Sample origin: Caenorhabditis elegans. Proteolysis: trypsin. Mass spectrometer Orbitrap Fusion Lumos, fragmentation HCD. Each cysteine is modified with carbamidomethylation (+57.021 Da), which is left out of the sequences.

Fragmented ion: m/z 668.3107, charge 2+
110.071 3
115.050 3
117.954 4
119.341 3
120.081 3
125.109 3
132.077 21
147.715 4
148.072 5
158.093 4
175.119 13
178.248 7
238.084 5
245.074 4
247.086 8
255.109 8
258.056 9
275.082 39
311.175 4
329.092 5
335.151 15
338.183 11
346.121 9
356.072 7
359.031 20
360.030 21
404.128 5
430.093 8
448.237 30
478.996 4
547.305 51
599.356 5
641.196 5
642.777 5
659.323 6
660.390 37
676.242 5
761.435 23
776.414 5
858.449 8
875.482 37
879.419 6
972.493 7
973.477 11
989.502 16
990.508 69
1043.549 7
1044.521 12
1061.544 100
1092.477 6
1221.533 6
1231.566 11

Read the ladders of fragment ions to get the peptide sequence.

A precursor at m/z 668.3107 with charge 2+ means a neutral mass of 1334.607 Da.

The y ions, taken from the C-terminus, build up from water plus a proton (19.018):
y1 175.119: +156.101 = R
y2 335.151: +160.032 = C(+57.02)
y3 448.237: +113.086 = L/I
y4 547.305: +99.068 = V
y5 660.390: +113.085 = L/I
y6 761.435: +101.045 = T
y7 875.482: +114.047 = N
y8 990.508: +115.026 = D
y9 1061.544: +71.036 = A
Interval from the last y ion to the full peptide (MH+): 274.07 = possibly C(+57.02) + N

The b series goes from the N-terminus, and its starting value is a proton (1.007):
b2 275.082: +274.075 = possibly C(+57.02) + N
b3 346.121: +71.039 = A
b 676.242: +330.121 = a gap, left open

Reading, N- to C-terminus: <274.075>ADNTLVLCR (unresolved stretches are given as masses). Any L could be I.

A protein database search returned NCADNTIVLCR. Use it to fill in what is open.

The gap of 274.075 is NC(cam), calculated 274.074.
Peptide mass: 1334.607 Da (calculated).

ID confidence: very high, 99%
Assignments: 175.119 (y1); 335.151 (y2); 448.237 (y3); 547.305 (y4); 660.390 (y5); 761.435 (y6); 875.482 (y7); 990.508 (y8); 1061.544 (y9); 275.082 (b2); 346.121 (b3); 676.242 (b6); 158.093 (y1-NH3); 858.449 (y7-NH3); 972.493 (y8-H2O); 973.477 (y8-NH3); 1044.521 (y9-NH3); 258.056 (b2-NH3); 329.092 (b3-NH3); 247.086 (a2)